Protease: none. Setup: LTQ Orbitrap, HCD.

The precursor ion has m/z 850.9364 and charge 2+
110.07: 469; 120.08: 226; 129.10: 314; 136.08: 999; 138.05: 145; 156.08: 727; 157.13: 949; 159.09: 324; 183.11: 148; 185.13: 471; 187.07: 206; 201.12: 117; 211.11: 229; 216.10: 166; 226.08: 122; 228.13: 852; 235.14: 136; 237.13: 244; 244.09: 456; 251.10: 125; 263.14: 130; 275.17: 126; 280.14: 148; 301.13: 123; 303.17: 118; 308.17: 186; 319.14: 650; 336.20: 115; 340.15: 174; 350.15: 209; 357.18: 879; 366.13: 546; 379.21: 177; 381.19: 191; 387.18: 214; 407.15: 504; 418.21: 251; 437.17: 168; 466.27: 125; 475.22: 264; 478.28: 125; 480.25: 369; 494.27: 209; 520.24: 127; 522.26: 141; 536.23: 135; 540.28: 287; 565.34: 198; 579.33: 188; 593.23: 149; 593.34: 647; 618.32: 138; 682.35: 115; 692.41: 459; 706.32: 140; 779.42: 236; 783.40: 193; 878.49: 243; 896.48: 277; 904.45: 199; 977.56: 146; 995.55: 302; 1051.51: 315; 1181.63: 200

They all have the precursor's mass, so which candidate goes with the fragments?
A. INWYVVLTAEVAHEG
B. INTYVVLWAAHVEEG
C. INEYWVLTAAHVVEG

Candidate C, INEYWVLTAAHVVEG. Matched b and y ions by option: 1 for A, 1 for B and 10 for C.

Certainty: secure
Matched peaks: 110.07: imm H, 136.08: imm Y, 159.09: imm W, 187.07: y2-H2O, 211.11: b2-NH3, 228.13: b2, 280.14: internal AAH, 308.17: internal AHV, 336.20: internal HVV, 340.15: b3-NH3, 357.18: b3, 379.21: internal AAHV, 381.19: internal TAAH, 407.15: internal NEY, 520.24: b4, 540.28: y5, 593.23: internal NEYW, 682.35: y7, 706.32: b5, 783.40: y8, 896.48: y9, 995.55: y10, 1181.63: y11
Likely also present: AISDYVFNTASLVYH [z=2] - 156.08: y1, 185.13: b2, 319.14: y2, 387.18: b4, 418.21: y3, 618.32: y5, 904.45: y8, 1051.51: y9